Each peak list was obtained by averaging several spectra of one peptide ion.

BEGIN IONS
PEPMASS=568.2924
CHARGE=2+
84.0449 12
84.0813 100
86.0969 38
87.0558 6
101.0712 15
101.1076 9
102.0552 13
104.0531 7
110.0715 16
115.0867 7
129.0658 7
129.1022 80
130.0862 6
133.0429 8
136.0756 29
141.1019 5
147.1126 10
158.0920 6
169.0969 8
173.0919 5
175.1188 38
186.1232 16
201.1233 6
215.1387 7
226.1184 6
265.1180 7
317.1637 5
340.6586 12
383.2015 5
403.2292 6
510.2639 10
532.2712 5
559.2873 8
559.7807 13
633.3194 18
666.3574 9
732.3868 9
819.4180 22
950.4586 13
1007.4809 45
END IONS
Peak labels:
175.12  y1 +R
403.23  y3 +VE
532.27  y4 +E
633.32  y5 +T
732.39  y6 +V
819.42  y7 +S
950.46  y8 +M
1007.48  y9 +G
186.12  b2 +KG
317.16  b3 +M
158.09  y1-NH3
169.10  b2-NH3
101.11  a1
559.29  parent-H2O++
559.78  parent-NH3++
84.04  imm. E-H2O
84.08  imm. K-NH3
102.06  imm. E
104.05  imm. M
Peptide call: KGMSVTEVER
Confidence: very high
Alternatives: none
Modified residues: none | Elemental formula: C46H82N14O17S | Monoisotopic mass: 1134.5703 Da | Bond coverage: 8 of 9 | From protein: Methionine synthase (metH, P13009) | Position in protein: 1207-1216 | Taxon: Escherichia coli

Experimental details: Source organism: Escherichia coli. The experiment used HCD for fragmentation.